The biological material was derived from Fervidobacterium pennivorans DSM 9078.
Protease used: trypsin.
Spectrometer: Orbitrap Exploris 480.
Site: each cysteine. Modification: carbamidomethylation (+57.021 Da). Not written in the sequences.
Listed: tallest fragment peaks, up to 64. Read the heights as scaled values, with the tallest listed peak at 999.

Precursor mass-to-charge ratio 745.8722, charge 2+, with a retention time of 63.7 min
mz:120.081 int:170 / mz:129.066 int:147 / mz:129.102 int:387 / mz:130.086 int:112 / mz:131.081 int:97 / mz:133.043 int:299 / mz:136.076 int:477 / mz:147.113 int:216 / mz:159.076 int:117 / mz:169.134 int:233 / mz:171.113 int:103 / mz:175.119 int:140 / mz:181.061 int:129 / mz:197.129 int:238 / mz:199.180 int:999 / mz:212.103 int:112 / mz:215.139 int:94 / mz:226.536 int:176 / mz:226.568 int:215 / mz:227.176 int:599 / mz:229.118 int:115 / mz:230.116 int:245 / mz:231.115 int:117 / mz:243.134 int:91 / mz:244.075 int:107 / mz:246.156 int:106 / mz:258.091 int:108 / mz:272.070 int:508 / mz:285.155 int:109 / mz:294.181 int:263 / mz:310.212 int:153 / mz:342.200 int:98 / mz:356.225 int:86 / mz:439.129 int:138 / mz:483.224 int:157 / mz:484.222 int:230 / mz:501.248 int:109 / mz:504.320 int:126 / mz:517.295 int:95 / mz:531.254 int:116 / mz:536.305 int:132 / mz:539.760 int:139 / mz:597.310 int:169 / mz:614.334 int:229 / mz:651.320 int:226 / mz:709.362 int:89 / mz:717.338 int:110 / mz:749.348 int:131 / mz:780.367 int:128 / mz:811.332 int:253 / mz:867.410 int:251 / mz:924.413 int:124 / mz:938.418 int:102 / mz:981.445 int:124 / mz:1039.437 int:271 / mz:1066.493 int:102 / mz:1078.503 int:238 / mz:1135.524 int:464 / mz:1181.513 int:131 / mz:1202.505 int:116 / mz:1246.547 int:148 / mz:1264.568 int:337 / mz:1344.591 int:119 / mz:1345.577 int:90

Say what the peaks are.
ion	m/z
a2	199.18
b2	227.18
y10	1135.52
y1-H2O	129.10
y11	1264.57
y2	294.18
y7	867.41
y9	1078.50
y1	147.11
imm F	120.08
y11-H2O	1246.55
y9++	539.76
y4	536.31
y6	780.37
y8	981.45
y1-NH3	130.09
b9-NH3	938.42

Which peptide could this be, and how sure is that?
- ILEGPNSEDLEFK - high, 99%

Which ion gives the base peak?
It is a2 at m/z 199.180: the first 2 residues (IL), charge 1+, minus CO.

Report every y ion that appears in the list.
y1, y2, y4, y6, y7, y8, y9, y10 and y11.

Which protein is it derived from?
5'-nucleotidase/2',3'-cyclic phosphodiesterase-like hydrolase (Ferpe_0915, H9UBY3), residues 162 to 174.